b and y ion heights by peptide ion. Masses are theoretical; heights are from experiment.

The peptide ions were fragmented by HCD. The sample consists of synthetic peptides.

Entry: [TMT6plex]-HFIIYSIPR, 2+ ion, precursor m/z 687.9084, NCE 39
175.119 <38%> = y1;
272.172 <67%> = y2;
367.229 <100%> = b1;
370.736 <19%> = b4++;
385.256 <10%> = y3;
472.288 <19%> = y4;
495.784 <5%> = b6++;
514.298 <67%> = b2;
627.382 <76%> = b3;
635.351 <19%> = y5;
740.466 <43%> = b4;
748.435 <33%> = y6;
861.519 <38%> = y7;
903.529 <19%> = b5;
990.561 <14%> = b6;
1008.588 <62%> = y8;
1200.698 <14%> = b8

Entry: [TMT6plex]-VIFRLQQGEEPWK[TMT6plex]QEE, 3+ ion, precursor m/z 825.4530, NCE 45
148.060 <11%> = y1;
329.239 <100%> = b1;
373.250 <13%> = b4++;
405.162 <1%> = y3;
429.792 <1%> = b5++;
442.323 <92%> = b2;
493.821 <5%> = b6++;
557.850 <4%> = b7++;
586.361 <7%> = b8++;
589.391 <37%> = b3;
650.882 <23%> = b9++;
715.404 <17%> = b10++;
745.492 <7%> = b4;
762.419 <20%> = y4;
763.930 <8%> = b11++;
858.576 <8%> = b5;
948.499 <7%> = y5;
986.635 <7%> = b6;
1045.552 <12%> = y6;
1073.560 <5%> = y15++;
1171.715 <3%> = b8;
1174.594 <1%> = y7;
1300.757 <9%> = b9;
1429.800 <5%> = b10;
1526.853 <1%> = b11;
1712.932 <1%> = b12

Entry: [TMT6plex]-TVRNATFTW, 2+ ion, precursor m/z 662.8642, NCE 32
205.097 <58%> = y1;
306.145 <80%> = y2;
331.218 <12%> = b1;
350.719 <18%> = b4++;
386.237 <8%> = b5++;
430.286 <12%> = b2;
436.761 <30%> = b6++;
453.213 <3%> = y3;
510.295 <53%> = b7++;
560.819 <100%> = b8++;
586.387 <7%> = b3;
700.430 <3%> = b4;
771.467 <6%> = b5;
872.515 <19%> = b6;
895.442 <7%> = y7;
994.510 <12%> = y8;
1019.584 <27%> = b7;
1120.631 <17%> = b8

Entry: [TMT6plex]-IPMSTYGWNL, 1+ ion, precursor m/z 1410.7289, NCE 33
246.145 <3%> = y2;
343.254 <100%> = b1;
432.224 <1%> = y3;
440.307 <8%> = b2;
571.348 <18%> = b3;
652.309 <3%> = y5;
658.380 <17%> = b4;
759.427 <23%> = b5;
840.389 <1%> = y7;
922.491 <17%> = b6;
979.512 <24%> = b7;
1068.482 <20%> = y9;
1165.591 <11%> = b8;
1279.634 <8%> = b9

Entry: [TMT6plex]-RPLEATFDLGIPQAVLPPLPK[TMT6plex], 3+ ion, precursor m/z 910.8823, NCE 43
237.168 <3%> = y2++;
376.276 <13%> = y1;
386.271 <7%> = b1;
390.763 <12%> = y5++;
449.271 <2%> = b6++;
473.328 <100%> = y2;
522.806 <2%> = b7++;
580.319 <34%> = b8++;
586.413 <9%> = y3;
596.408 <1%> = b3;
636.861 <6%> = b9++;
665.372 <27%> = b10++;
683.465 <17%> = y4;
721.914 <7%> = b11++;
725.451 <4%> = b4;
780.518 <40%> = y5;
796.488 <1%> = b5;
834.470 <2%> = b13++;
869.988 <2%> = b14++;
893.602 <2%> = y6;
897.536 <2%> = b6;
1159.631 <19%> = b8;
1272.715 <1%> = b9;
1329.736 <13%> = b10;
1442.820 <6%> = b11

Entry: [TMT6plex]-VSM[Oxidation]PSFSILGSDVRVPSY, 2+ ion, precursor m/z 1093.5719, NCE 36
269.113 <4%> = y2;
329.239 <37%> = b1;
366.166 <17%> = y3;
416.271 <37%> = b2;
465.234 <3%> = y4;
563.306 <11%> = b3;
621.336 <5%> = y5;
720.404 <100%> = y6;
747.391 <1%> = b5;
835.431 <2%> = y7;
861.458 <3%> = b14++;
894.459 <2%> = b6;
922.463 <1%> = y8;
979.484 <6%> = y9;
981.491 <2%> = b7;
1092.568 <5%> = y10;
1094.575 <2%> = b8;
1205.652 <3%> = y11;
1292.684 <4%> = y12;
1439.753 <2%> = y13;
1466.740 <2%> = b12;
1623.838 <5%> = y15

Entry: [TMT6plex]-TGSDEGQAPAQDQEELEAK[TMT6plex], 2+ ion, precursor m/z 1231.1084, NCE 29
376.276 <38%> = y1;
447.313 <50%> = y2;
576.355 <25%> = y3;
590.298 <75%> = b4;
689.440 <25%> = y4;
719.341 <38%> = b5;
818.482 <12%> = y5;
904.421 <50%> = b7;
975.458 <100%> = b8;
1075.583 <50%> = y7;
1143.548 <12%> = b10;
1190.610 <12%> = y8;
1386.633 <50%> = b12;
1486.759 <100%> = y11;
1557.796 <25%> = y12;
1742.876 <12%> = y14;
1871.918 <25%> = y15

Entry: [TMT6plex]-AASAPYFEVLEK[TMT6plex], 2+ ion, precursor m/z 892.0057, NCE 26
301.207 <18%> = b1;
372.244 <24%> = b2;
376.276 <35%> = y1;
459.276 <24%> = b3;
505.318 <18%> = y2;
530.314 <100%> = b4;
618.402 <12%> = y3;
717.471 <18%> = y4;
846.513 <12%> = y5;
993.582 <12%> = y6;
1066.541 <18%> = b8;
1165.609 <12%> = b9;
1253.698 <88%> = y8;
1278.693 <18%> = b10;
1324.735 <12%> = y9;
1407.736 <24%> = b11;
1411.767 <18%> = y10;
1482.804 <18%> = y11

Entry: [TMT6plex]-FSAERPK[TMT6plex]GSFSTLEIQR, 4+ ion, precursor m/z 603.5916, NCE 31
175.119 <50%> = y1;
410.729 <25%> = b5++;
416.262 <38%> = y3;
545.304 <25%> = y4;
583.339 <25%> = y13+++;
585.326 <25%> = b12+++;
623.021 <25%> = b13+++;
658.388 <25%> = y5;
666.035 <100%> = b14+++;
703.730 <25%> = b15+++;
746.416 <38%> = b16+++;
796.454 <38%> = y12++;
846.468 <12%> = y7;
998.549 <12%> = b14++